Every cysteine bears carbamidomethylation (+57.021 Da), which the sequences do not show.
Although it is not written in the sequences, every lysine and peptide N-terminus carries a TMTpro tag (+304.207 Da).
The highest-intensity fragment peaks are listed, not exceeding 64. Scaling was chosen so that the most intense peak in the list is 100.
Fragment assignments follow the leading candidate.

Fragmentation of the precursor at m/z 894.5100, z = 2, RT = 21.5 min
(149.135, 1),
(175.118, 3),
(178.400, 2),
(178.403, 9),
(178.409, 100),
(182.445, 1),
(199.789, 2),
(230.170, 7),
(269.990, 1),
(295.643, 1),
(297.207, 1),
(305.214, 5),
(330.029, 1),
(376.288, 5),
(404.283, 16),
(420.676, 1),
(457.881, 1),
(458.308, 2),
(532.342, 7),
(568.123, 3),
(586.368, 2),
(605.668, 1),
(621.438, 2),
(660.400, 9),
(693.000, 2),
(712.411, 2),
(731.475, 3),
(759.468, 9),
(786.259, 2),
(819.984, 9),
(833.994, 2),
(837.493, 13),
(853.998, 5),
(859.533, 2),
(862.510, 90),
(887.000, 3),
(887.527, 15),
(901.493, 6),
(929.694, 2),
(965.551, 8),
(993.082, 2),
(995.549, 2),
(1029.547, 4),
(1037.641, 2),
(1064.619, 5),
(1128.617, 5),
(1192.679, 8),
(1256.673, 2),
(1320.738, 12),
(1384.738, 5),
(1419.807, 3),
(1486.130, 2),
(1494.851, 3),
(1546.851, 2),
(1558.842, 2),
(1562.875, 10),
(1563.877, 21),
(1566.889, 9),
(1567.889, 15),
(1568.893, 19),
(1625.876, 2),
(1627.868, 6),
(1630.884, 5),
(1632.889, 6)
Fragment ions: y1 +R 175.118, y4 +AVI 458.308, y5 +Q 586.368, y8 +PAM[Oxidation] 901.493, y9 +Q 1029.547, y10 +V 1128.617, y11 +Q 1256.673, y12 +Q 1384.738, b1 +V 404.283, b2 +Q 532.342, b3 +Q 660.400, b4 +V 759.468, b5 +Q 887.527, y8-64 837.493, y9-64 965.551, y10-64 1064.619, y11-64 1192.679, y12-64 1320.738, a1 376.288, a4 731.475, a5 859.533, precursor-64^2 862.510, cleaved tag 305.214
Interpretation: VQQVQPAM[Oxidation]QAVIR
Posterior probability: 0.99
Lower-ranked matches: none
PTMs: oxidation on M8; Mass error: +0.3 ppm; Intensity explained: 46%; Backbone bonds with an ion: 8 of 12; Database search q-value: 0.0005; Protein match: Protein Niban 2 (NIBAN2, Q96TA1); Protein positions: 294-306; Species: Homo sapiens; Residues whose order the peaks leave open: P6-M8, A10-I12

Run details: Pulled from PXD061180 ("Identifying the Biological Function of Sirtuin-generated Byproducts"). The biological material was derived from Homo sapiens. Sample details: strain: HCT116; material: cell lysate; extract: soluble fraction after 48-58 °C heat gradient; multiplexed treatments: water control, O-acetyl-ADP-ribose, ADP-ribose, nicotinamide, NAD, AMP (1 mM each). For digestion, trypsin was used. The mass spectrometer used was Orbitrap Fusion Lumos, with HCD as the fragmentation method.